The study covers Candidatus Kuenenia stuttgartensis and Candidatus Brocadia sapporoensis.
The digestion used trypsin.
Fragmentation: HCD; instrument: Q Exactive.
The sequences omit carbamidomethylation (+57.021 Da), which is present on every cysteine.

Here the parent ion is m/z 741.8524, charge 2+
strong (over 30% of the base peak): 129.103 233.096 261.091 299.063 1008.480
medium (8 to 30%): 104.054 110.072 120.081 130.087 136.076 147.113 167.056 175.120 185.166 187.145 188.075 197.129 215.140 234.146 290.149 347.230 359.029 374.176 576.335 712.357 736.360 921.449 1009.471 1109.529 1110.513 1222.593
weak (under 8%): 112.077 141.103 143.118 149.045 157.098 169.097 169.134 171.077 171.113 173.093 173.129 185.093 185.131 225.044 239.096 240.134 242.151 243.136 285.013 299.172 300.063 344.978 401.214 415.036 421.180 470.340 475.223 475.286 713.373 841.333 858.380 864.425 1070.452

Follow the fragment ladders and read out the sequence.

The precursor has m/z 741.8524 and charge 2+, which gives a neutral mass of 1481.690 Da.

y ions: C-terminus first, starting mass water plus a proton (19.018):
y1 147.113: +128.095 = K
y2 234.146: +87.033 = S
y3 347.230: +113.084 = L/I
y4 475.286: +128.056 = Q
y5 576.335: +101.049 = T
y6 736.360: +160.025 = C(+57.02)
y7 864.425: +128.065 = Q
y8 921.449: +57.024 = G
y9 1008.480: +87.031 = S
y10 1109.529: +101.049 = T
Beyond the last y ion, up to the whole peptide (MH+): 373.17 = a gap, left open

From the N-terminus, the b series, with one proton (1.007) as its origin:
b2 261.091: +260.084 = possibly E + M (order not shown)
b3 374.176: +113.085 = L/I
b4 475.223: +101.047 = T

These singly charged ions give only part of the sequence: [gap 260.084]LTSGQCTQLSK. L stands for leucine or isoleucine, which have the same mass.

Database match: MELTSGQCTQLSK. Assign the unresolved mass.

The gap of 260.084 is ME, calculated 260.083.
Whole peptide: calculated 1481.685 Da, measured 1481.690.

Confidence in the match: 99%
Assigned peaks: y1 147.113; y2 234.146; y3 347.230; y4 475.286; y5 576.335; y6 736.360; y7 864.425; y8 921.449; y9 1008.480; y10 1109.529; b2 261.091; b3 374.176; b4 475.223; y1-H2O 129.103; y1-NH3 130.087; a2 233.096; LT-CO internal 187.145; LT-H2O internal 197.129; LT internal 215.140; QL internal 242.151; EL internal 243.136; Imm-M 104.054